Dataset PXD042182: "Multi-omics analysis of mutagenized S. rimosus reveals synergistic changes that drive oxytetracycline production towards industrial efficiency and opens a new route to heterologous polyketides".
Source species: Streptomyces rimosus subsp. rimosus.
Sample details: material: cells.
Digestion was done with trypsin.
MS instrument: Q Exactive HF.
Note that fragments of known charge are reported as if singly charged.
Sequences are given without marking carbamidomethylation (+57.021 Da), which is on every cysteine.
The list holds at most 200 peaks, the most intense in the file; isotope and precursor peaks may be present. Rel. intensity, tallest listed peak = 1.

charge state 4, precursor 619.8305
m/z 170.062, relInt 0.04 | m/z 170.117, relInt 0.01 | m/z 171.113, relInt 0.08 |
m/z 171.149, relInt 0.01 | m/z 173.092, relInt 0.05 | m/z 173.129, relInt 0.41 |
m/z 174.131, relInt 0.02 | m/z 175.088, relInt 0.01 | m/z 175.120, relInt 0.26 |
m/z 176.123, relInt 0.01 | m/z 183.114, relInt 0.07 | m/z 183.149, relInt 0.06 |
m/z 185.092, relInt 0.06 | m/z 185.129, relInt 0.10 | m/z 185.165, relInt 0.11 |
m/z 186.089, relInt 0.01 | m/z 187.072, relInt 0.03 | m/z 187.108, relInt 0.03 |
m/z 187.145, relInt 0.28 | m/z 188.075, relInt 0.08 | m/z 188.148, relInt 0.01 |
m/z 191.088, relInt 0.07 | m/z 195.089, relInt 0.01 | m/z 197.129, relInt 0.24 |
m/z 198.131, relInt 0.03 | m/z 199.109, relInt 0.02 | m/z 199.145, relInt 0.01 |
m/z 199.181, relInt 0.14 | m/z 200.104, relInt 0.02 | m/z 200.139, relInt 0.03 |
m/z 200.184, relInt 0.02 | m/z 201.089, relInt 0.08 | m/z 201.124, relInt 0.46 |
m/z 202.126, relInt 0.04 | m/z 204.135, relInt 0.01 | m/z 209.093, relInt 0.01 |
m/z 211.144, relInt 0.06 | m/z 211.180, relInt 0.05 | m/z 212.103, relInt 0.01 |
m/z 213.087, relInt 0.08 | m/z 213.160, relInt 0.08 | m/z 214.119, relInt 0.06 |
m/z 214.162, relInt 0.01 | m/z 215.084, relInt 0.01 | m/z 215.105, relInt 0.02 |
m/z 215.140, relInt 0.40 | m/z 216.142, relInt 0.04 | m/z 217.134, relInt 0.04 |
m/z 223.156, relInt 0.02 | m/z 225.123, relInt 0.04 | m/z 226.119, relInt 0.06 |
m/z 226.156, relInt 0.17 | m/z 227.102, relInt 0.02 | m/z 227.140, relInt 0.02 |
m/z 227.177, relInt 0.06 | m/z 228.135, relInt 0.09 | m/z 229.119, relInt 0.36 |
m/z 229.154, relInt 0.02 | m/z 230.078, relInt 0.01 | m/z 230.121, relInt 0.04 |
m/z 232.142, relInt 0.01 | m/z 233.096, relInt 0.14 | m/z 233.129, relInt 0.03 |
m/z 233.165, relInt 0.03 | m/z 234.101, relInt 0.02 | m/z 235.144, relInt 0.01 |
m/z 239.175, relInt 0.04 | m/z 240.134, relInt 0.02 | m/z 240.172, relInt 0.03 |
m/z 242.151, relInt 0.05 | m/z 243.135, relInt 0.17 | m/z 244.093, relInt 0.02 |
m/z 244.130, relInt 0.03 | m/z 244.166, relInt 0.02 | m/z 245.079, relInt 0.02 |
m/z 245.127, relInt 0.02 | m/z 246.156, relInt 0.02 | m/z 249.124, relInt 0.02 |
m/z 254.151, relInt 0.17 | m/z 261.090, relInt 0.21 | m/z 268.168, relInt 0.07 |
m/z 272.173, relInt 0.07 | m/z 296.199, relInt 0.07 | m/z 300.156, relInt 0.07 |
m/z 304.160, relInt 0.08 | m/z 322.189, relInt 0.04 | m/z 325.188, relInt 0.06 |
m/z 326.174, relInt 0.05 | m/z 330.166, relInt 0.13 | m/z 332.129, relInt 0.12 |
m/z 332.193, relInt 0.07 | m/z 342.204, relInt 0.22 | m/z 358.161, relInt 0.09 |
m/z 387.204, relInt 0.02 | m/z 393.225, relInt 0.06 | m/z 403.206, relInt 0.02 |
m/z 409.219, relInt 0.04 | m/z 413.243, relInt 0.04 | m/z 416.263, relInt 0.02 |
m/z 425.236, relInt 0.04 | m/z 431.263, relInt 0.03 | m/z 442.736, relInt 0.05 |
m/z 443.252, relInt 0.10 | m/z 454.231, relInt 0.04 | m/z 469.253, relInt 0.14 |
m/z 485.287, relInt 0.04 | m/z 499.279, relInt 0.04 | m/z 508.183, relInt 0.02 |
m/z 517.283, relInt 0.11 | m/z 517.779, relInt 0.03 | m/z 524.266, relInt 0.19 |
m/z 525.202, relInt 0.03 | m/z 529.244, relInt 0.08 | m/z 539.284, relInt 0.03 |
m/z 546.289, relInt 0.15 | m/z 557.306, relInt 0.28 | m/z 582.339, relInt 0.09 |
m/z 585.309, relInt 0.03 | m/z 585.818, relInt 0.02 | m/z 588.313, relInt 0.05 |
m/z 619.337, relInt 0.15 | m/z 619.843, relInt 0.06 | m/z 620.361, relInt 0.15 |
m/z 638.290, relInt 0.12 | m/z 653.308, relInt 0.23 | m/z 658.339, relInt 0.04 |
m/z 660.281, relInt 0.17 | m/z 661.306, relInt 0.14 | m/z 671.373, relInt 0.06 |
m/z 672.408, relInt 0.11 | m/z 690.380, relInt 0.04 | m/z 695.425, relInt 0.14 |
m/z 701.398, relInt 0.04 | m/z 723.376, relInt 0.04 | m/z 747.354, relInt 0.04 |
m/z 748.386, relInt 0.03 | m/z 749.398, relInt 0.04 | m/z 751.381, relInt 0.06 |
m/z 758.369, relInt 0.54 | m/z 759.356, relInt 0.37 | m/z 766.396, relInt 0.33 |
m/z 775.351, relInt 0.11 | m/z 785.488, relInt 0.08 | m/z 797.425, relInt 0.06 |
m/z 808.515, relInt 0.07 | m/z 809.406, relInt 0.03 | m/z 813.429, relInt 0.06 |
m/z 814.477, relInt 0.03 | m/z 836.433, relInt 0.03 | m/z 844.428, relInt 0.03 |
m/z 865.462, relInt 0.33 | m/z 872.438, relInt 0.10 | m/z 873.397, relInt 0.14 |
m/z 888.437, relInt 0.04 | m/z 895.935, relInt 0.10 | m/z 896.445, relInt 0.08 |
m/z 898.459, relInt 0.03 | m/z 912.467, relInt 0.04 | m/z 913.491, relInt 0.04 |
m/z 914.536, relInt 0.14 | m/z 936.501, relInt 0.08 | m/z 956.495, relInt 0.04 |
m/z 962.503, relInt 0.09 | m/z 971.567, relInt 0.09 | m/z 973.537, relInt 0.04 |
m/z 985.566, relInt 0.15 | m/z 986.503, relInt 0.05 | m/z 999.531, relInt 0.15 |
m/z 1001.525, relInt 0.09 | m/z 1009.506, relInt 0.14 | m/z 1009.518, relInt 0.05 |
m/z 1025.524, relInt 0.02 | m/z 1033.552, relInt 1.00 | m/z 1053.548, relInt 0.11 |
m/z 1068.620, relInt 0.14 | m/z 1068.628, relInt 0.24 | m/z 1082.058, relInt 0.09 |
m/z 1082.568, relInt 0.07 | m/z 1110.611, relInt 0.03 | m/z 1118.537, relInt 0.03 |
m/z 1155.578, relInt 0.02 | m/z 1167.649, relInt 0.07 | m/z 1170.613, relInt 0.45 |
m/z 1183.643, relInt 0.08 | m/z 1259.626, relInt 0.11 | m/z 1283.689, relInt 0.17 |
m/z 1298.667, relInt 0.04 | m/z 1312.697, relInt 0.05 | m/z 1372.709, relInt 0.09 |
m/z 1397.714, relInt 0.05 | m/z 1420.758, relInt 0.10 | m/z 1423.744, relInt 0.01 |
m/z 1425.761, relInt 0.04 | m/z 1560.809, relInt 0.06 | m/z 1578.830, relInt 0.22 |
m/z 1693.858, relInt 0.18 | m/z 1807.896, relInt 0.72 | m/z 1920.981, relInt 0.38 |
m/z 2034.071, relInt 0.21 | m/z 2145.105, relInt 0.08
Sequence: ITVELINDGTHLHPAVLEMAFR - confident
Modifications: none | Elemental formula: C111H178N30O32S | Error: -0.6 ppm | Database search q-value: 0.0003 | Species: Streptomyces rimosus | Measured neutral mass: 2475.293 Da | Residues whose order the peaks leave open: I1-T2, G9-T10
Peak identities: y1 (175.120) | y2 (322.189) | y3 (393.225) | y4 (524.266) | y5 (653.308) | y6 (766.396) | y7 (865.462) | y8 (936.501) | y9 (1033.552) | y9²⁺ (517.283) | y10 (1170.613) | y11 (1283.689) | y12 (1420.758) | y14 (1578.830) | y15 (1693.858) | y16 (1807.896) | y17 (1920.981) | y18 (2034.071) | y19²⁺ (1082.058) | b2 (215.140) | b4 (443.252) | y6-H2O (748.386) | y14-H2O (1560.809) | y16-NH3²⁺ (895.935) | y19-H2O (2145.105) | b2-H2O (197.129) | b3-H2O (296.199) | b4-H2O (425.236) | b11-H2O²⁺ (588.313) | b13-H2O (1425.761) | b15-H2O²⁺ (797.425) | a2 (187.145) | int AV (171.113) | int TV-CO (173.129) | int TV-H2O (183.114) | int VL-CO (185.165) | int LI-CO (199.181) | int IN-CO (200.139) | int TV (201.124) | int VL (213.160) | int EL-H2O (225.123) | int LI (227.177) | int IN (228.135) | int VE (229.119) | int ND (230.078) | int EM-CO (233.096) | int EL (243.135) | int EM (261.090) | int PAV (268.168) | int TVE (330.166) | int EMA (332.129) | int VEL (342.204) | int GTHL (409.219) | int AVLE (413.243) | int TV-CO isotope (174.131) | y1 isotope (176.123) | a2 isotope (188.148) | b2-H2O isotope (198.131) | int LI-CO isotope (200.184) | int TV isotope (202.126) | int VL isotope (214.162) | b2 isotope (216.142) | int VE isotope (230.121) | int EM-CO isotope (234.101) | y16-NH3²⁺ isotope (896.445) | y19²⁺ isotope (1082.568)